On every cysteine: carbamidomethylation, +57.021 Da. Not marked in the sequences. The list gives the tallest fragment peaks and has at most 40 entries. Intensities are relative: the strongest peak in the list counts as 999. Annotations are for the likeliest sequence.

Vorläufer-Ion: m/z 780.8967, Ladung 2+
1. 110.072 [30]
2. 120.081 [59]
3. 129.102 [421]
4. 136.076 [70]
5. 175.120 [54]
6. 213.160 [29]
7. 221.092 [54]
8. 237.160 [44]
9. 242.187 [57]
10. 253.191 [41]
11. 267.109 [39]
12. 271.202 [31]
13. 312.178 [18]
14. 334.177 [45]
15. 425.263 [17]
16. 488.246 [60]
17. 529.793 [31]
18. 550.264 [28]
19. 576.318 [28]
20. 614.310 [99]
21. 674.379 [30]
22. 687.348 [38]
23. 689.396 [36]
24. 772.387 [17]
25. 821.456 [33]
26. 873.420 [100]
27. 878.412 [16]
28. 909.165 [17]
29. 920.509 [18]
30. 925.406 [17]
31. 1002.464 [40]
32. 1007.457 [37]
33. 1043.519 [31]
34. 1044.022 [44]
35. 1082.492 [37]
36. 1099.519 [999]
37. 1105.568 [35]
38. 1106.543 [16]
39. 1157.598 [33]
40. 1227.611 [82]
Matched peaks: y1 +R (175.120), y2 +H (312.178), y3 +I (425.263), y5 +MM (687.348), y6 +W (873.420), y7 +E (1002.464), y8 +P (1099.519), y8^2 (550.264), y9 +K (1227.611), y9^2 (614.310), b2 +YG (221.092), b3 +I (334.177), y8-NH3 (1082.492), parent-NH3^2 (772.387), int(IK) (242.187), immonium H (110.072), immonium Y (136.076)
Rank 1: YGIKPEWMMIHR
Estimated confidence: very high, 99%
Explained intensity: 61%; Precursor neutral mass: 1559.779 Da

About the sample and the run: Sample species: Homo sapiens. Sample details: strain: U2OS; treatment: hydroxyurea; time: 2 h; extract: His10-SUMO-2 conjugate purification (denaturing). The sample was digested using trypsin. Fragmentation type: HCD.